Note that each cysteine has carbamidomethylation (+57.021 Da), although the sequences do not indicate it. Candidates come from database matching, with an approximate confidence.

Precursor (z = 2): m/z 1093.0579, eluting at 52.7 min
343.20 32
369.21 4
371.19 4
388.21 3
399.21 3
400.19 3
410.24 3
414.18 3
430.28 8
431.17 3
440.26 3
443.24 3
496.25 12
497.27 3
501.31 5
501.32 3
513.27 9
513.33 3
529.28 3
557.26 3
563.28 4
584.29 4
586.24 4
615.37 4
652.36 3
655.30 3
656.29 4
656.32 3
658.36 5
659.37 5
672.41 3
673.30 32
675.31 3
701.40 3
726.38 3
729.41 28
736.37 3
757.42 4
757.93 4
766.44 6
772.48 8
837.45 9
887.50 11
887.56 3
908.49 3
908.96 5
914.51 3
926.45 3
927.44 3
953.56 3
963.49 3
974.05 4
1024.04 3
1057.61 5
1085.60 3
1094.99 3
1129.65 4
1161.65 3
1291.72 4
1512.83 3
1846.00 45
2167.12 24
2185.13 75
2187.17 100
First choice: QLEAACPGVVSCADILALAAR
Confidence: highly likely, 90%
Theoretical neutral mass: 2184.1031 Da | Backbone bonds with an ion: 6 of 20 | Residues whose order the peaks leave open: Q1-E3, P7-V9, V10-L16, L18-R21
Fragment matches:
430.28	y4
501.31	y5 +A
1512.83	y15
371.19	b3 +QLE
513.27	b5 +AA
673.30	b6 +C
926.45	b9 +PGV
963.49	y19-18^2
496.25	b5-17
655.30	b6-18
656.29	b6-17
343.20	a3
2185.13	precursor

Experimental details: Species of origin: Arabidopsis thaliana. Proteolytic enzyme: trypsin. Fragmentation by CID; spectra measured on timsTOF Pro.